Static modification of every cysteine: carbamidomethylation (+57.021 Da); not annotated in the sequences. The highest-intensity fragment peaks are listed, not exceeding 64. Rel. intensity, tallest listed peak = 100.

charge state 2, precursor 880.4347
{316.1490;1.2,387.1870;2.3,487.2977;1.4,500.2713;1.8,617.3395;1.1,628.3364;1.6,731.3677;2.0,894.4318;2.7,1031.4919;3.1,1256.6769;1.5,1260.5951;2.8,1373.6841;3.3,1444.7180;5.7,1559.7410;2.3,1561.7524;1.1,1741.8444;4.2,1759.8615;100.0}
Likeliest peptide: SLDALQTHYDELQAR
Estimated confidence: near certain
Elemental formula: C75H118N22O27 | Monoisotopic mass: 1758.8537 Da | Share of listed intensity explained: 93% | Bonds covered: 8 of 14 | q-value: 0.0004 | Source protein: Golgin subfamily A member 3 (GOLGA3, Q08378) | Residues: 739-753 | Species: Homo sapiens | Specificity: one end was not made by the enzyme | Order taken from the database: S1-L2, Q6-T7, D10-E11, L12-R15
Fragment matches:
{316.1490;1.2 = b(3),387.1870;2.3 = b(4),487.2977;1.4 = y(4),500.2713;1.8 = b(5),617.3395;1.1 = unknown,628.3364;1.6 = unknown,731.3677;2.0 = y(6),894.4318;2.7 = y(7),1031.4919;3.1 = y(8),1256.6769;1.5 = unknown,1260.5951;2.8 = y(10),1373.6841;3.3 = y(11),1444.7180;5.7 = y(12),1559.7410;2.3 = y(13),1561.7524;1.1 = unknown,1741.8444;4.2 = unknown,1759.8615;100.0 = p}

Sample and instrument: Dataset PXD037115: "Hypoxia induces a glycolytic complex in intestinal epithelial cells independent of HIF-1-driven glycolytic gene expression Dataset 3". Species: Homo sapiens. Recorded for this sample: strain: Caco-2; material: cells. The digestion used trypsin. Run on Q Exactive. Charge deconvolution was applied to those fragments whose charge was readable.